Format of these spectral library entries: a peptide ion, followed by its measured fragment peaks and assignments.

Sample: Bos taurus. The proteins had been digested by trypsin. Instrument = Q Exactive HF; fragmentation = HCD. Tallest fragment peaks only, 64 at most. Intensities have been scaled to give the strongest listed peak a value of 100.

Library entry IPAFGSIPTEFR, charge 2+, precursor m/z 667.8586
- m_z: 141.102, y: 14
- m_z: 147.112, y: 12
- m_z: 159.091, y: 33
- m_z: 169.097, y: 17
- m_z: 175.120, y: 24, assignment: y1
- m_z: 197.128, y: 11
- m_z: 199.180, y: 19
- m_z: 202.607, y: 11
- m_z: 205.098, y: 9
- m_z: 211.143, y: 16, assignment: b2
- m_z: 216.956, y: 100
- m_z: 263.617, y: 10
- m_z: 296.540, y: 10
- m_z: 304.120, y: 36
- m_z: 341.020, y: 19
- m_z: 355.072, y: 15
- m_z: 359.028, y: 62
- m_z: 429.088, y: 14
- m_z: 578.240, y: 10
- m_z: 649.332, y: 33, assignment: y5
- m_z: 760.363, y: 26
- m_z: 830.913, y: 11
- m_z: 906.473, y: 17, assignment: y8
- m_z: 1053.530, y: 21, assignment: y9
- m_z: 1124.581, y: 15, assignment: y10
- m_z: 1221.615, y: 12, assignment: y11
- m_z: 1241.721, y: 10
Confidence: high

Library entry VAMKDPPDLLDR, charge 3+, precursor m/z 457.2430
- m_z: 143.118, y: 48, assignment: a2
- m_z: 147.112, y: 35
- m_z: 151.637, y: 14
- m_z: 155.081, y: 25
- m_z: 157.134, y: 84
- m_z: 158.093, y: 16, assignment: y1-NH3
- m_z: 171.112, y: 14, assignment: b2
- m_z: 173.128, y: 38
- m_z: 175.119, y: 66, assignment: y1
- m_z: 185.093, y: 15
- m_z: 185.129, y: 87
- m_z: 185.162, y: 14
- m_z: 197.129, y: 24
- m_z: 199.180, y: 32
- m_z: 201.124, y: 14
- m_z: 213.159, y: 18
- m_z: 215.138, y: 30
- m_z: 216.883, y: 48
- m_z: 216.910, y: 70
- m_z: 226.118, y: 13
- m_z: 227.177, y: 17
- m_z: 243.135, y: 13
- m_z: 246.156, y: 31
- m_z: 248.160, y: 14
- m_z: 260.194, y: 13
- m_z: 272.171, y: 30
- m_z: 290.005, y: 13
- m_z: 290.148, y: 21, assignment: y2
- m_z: 298.211, y: 17
- m_z: 304.117, y: 47
- m_z: 306.549, y: 13
- m_z: 329.608, y: 12
- m_z: 375.199, y: 15
- m_z: 403.229, y: 36, assignment: y3
- m_z: 446.207, y: 24, assignment: int AMKD
- m_z: 504.239, y: 60
- m_z: 516.316, y: 22, assignment: y4
- m_z: 533.294, y: 16
- m_z: 545.270, y: 14, assignment: b5
- m_z: 602.383, y: 14
- m_z: 617.325, y: 72
- m_z: 631.340, y: 28, assignment: y5
- m_z: 673.426, y: 35
- m_z: 728.385, y: 16, assignment: y6
- m_z: 730.414, y: 100
- m_z: 731.408, y: 18
- m_z: 801.443, y: 48
- m_z: 825.438, y: 57, assignment: y7
- m_z: 940.476, y: 26, assignment: y8
Confidence: high